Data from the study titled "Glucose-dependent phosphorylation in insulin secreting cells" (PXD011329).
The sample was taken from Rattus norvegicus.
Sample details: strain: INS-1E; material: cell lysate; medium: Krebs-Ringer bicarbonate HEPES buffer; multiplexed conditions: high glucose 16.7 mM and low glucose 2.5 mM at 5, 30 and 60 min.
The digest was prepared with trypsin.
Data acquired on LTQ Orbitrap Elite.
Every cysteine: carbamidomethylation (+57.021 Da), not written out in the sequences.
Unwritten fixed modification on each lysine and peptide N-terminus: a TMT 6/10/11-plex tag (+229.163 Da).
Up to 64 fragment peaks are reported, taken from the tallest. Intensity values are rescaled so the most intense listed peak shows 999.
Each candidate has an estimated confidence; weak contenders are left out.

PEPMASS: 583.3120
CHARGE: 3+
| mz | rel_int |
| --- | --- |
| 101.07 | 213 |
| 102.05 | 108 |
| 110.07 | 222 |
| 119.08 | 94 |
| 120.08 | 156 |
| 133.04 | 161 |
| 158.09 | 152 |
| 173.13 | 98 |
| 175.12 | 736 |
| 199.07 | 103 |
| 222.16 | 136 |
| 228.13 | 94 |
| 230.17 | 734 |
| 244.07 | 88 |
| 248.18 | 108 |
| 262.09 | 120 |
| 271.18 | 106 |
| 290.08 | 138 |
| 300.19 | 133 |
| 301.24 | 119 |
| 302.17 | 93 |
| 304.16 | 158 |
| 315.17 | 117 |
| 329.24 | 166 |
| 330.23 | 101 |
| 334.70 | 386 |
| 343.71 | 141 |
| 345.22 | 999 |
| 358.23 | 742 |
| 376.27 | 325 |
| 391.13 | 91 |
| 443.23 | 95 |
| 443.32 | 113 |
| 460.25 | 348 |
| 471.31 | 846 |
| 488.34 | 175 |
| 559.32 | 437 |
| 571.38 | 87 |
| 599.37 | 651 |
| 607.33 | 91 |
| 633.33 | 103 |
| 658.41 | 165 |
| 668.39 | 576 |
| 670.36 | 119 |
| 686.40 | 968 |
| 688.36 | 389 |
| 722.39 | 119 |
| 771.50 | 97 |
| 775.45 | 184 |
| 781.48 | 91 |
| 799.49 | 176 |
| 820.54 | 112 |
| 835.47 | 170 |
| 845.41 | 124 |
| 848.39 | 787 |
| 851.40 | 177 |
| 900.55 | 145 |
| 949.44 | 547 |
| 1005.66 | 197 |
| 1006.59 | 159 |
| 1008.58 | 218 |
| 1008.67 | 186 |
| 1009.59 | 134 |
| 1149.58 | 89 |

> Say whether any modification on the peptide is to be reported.
No, there is none to report.

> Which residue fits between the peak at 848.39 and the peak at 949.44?
The gap comes to 101.05. The residue that fits is threonine (T), residue mass 101.05.

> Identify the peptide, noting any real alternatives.
QIQSLTCEVDGLR, almost certain

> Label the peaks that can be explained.
y1 175.12, y3 345.22, y4 460.25, y5 559.32, y6 688.36, y7 848.39, y8 949.44, b1 358.23, b2 471.31, b3 599.37, b4 686.40, b5 799.49, y1-NH3 158.09, y2-NH3 271.18, y4-NH3 443.23, y6-H2O 670.36, b4-H2O 668.39, b5-H2O 781.48, a1 330.23, a2 443.32, a4 658.41, a5 771.50, int. TC-H2O 244.07, int. TC 262.09, int. CE 290.08, int. SLT 302.17, int. TCE 391.13, imm. Q 101.07, imm. E 102.05, imm. C(cam) 133.04, intact tag 230.17

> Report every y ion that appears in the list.
y1, y3, y4, y5, y6, y7 and y8.

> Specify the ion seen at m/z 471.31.
At m/z 471.31 the ion is b2, which denotes the first 2 residues (QI), charge 1+.